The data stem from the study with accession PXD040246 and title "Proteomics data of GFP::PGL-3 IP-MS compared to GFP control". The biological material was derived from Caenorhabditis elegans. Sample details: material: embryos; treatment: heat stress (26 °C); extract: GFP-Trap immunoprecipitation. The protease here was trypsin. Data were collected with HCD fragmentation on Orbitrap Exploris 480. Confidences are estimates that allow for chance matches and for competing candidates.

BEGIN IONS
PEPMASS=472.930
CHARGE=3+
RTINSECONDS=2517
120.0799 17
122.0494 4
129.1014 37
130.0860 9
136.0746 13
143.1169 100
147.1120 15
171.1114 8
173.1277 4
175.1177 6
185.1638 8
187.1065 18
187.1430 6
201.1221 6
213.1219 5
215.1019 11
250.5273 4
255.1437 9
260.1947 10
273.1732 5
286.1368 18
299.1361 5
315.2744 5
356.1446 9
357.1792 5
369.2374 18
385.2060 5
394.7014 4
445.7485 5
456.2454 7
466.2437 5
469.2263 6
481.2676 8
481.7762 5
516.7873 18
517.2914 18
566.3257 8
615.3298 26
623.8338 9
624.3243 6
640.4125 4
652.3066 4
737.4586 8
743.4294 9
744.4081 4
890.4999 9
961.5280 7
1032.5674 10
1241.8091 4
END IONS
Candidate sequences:
  [+57.0215]-LDVAAFKPEELK: 0.70
  LD[+57.0215]VAAFKPEELK: 0.15
Protein: Stress-induced protein 1 (sip-1, Q20363) | Protein positions: 57-68 | Protein's organism: Caenorhabditis elegans | Measured neutral mass: 1415.768 Da
Peak identities for the leading candidate: immonium F at 120.0799, y1-H2O at 129.1014, y1-NH3 at 130.0860, a1 at 143.1169, y1 at 147.1120, b1 at 171.1114, internal-DV-CO at 187.1065, internal-DV at 215.1019, y2 at 260.1947, b2 at 286.1368, internal-PEE at 356.1446, b3 at 385.2060, y7(2+) at 445.7485, b4 at 456.2454, internal-PEEL at 469.2263, y8(2+) at 481.2676, y9(2+) at 516.7873, y9(2+) iso1 at 517.2914, y10(2+) at 566.3257, y5 at 615.3298, y11(2+) at 623.8338, y6 at 743.4294, y7 at 890.4999, y8 at 961.5280, y9 at 1032.5674